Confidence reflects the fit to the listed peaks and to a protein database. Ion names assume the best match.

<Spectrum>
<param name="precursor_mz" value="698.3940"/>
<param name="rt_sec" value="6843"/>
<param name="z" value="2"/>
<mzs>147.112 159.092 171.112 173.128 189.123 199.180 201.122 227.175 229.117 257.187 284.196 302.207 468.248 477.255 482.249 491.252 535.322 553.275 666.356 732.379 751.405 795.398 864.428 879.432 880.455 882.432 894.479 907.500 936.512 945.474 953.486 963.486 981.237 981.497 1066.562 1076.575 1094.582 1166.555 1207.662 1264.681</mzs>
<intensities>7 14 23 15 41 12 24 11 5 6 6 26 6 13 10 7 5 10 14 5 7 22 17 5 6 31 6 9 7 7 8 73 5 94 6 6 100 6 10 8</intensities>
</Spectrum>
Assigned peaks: y2-H2O (171.11), internal LS-CO (173.13), y2 (189.12), internal IL-CO (199.18), internal LS (201.12), internal IL (227.18), y3-H2O (284.20), y3 (302.21), b10-H2O(2+) (482.25), b10(2+) (491.25), b6 (553.28), b7 (666.36), b8 (795.40), b9 (882.43), b10-H2O (963.49), b10 (981.50), b11-H2O (1076.58), b11 (1094.58), b12 (1207.66), b13 (1264.68)
Likeliest peptide: SALSGHLESVILGL
Probability correct: 0.98
Mods: none
Calculated monoisotopic mass: 1394.7769 Da
Precursor error: -2.5 ppm
Bonds covered: 8 of 13
Precursor neutral mass: 1394.773 Da
Cleavage: one end was not made by the enzyme
Residues the ladder does not order: S1-H6

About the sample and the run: Derived from Cricetulus griseus. Sample details: strain: CHO-K1 (monoclonal antibody producing); material: cells; medium: SFM-II; treatment: 37 °C (no shift). Protease: trypsin. Which instrument and fragmentation? Orbitrap Eclipse and HCD.